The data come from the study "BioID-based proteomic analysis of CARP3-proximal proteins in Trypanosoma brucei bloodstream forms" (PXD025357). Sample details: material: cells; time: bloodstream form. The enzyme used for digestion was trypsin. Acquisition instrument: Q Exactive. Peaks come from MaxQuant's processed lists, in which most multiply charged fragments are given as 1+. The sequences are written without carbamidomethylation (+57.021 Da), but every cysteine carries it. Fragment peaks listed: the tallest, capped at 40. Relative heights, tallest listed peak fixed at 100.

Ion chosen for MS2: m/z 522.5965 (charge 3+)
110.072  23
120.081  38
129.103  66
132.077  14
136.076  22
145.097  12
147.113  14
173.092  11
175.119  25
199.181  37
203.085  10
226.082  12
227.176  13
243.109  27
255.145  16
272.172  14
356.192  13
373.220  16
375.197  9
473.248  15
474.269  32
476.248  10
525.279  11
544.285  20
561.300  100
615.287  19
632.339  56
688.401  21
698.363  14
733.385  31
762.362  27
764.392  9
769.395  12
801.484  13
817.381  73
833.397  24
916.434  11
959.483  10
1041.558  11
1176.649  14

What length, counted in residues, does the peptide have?
Length: 16 residues.

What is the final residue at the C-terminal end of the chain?
R, arginine.

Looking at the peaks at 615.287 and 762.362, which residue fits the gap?
Gap 147.075: phenylalanine (F), residue mass 147.068.

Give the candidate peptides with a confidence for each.
KPGAM(+15.99)GGFATASTTPR (very strong)

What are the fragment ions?
561.300 → y5
632.339 → y6
120.081 → immonium F
474.269 → y4
733.385 → y7
762.362 → b8
175.119 → y1
833.397 → b9
615.287 → b7
255.145 → y2-NH3
373.220 → y3
698.363 → b8-CH4SO
272.172 → y2
356.192 → y3-NH3
145.097 → int(AT-CO)
769.395 → b9-CH4SO
916.434 → b10-H2O
173.092 → int(AT)
476.248 → y9 2+